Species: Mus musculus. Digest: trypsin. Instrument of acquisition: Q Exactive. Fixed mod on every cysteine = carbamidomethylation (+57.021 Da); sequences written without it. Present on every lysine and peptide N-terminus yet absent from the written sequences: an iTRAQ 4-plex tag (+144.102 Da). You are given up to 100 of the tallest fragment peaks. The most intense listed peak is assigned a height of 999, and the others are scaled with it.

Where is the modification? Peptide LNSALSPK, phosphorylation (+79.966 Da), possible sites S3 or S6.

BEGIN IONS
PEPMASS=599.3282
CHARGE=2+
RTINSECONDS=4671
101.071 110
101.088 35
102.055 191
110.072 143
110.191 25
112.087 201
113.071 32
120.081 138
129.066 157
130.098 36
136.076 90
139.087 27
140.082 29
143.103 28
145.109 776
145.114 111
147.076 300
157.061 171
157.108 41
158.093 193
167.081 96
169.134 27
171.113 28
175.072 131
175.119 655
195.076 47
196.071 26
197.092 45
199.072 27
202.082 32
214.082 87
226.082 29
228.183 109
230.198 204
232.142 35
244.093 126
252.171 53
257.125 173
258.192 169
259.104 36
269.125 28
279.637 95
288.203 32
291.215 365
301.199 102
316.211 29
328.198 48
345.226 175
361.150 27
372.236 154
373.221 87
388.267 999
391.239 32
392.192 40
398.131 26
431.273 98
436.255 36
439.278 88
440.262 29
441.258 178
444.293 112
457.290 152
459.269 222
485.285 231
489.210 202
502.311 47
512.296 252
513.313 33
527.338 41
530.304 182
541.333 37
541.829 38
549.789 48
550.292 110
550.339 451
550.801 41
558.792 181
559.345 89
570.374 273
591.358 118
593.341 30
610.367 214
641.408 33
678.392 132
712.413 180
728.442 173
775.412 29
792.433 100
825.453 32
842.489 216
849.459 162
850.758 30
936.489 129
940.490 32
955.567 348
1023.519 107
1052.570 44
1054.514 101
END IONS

Evidence: b3 at 459.269 and b4 at 530.304. Fits S6. Does not fit S3. Answer: S6 (LNSALS[Phospho]PK).

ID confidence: 99%
Peak annotations: whole tag at 145.11 | a1 at 230.20 | b1 at 258.19 | y1 at 291.22 | b2 at 372.24 | y2 at 388.27 | a3 at 431.27 | b3-H2O at 441.26 | y3-H3PO4 at 457.29 | b3 at 459.27 | a4 at 502.31 | b4-H2O at 512.30 | b4 at 530.30 | p-H3PO4(2+) at 550.34 | y4-H3PO4 at 570.37 | y5-H3PO4 at 641.41 | b6-H3PO4 at 712.41 | y6-H3PO4 at 728.44 | y7-H3PO4 at 842.49